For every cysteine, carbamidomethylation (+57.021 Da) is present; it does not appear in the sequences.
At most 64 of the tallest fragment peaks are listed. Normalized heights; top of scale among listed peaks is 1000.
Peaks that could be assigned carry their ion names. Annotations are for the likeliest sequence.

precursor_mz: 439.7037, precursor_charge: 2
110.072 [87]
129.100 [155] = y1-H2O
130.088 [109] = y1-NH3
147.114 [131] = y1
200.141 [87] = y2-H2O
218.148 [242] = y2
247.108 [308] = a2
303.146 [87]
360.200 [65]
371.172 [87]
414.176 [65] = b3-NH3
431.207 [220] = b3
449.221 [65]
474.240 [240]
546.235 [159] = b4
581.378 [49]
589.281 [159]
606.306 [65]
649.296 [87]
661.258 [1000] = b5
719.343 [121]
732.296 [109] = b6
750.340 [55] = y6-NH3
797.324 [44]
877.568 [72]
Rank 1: (pyro)-QYRDDAK (0.99)
Calculated monoisotopic mass: 877.3930 Da; Precursor error: -0.2 ppm; Matched intensity: 68%; Observed mass: 877.393 Da; Order taken from the database: Q1-R3

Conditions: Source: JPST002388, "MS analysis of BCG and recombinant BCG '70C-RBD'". The study checks expression of a recombinant fusion protein (MPB70 C-terminal region with the SARS-CoV-2 spike receptor-binding domain) in Mycobacterium bovis BCG. Culture filtrate and cell lysate of parental BCG and recombinant BCG 70C-RBD were separated by SDS-PAGE, and bands near 40 and 60 kDa were analysed by LC-MS/MS. Sample conditions: organism: Mycobacterium bovis BCG; medium: Sauton medium; extract: SDS-PAGE gel band, in-gel trypsin digest. Proteins were subjected to digestion with trypsin. Acquisition was done on TripleTOF 5600.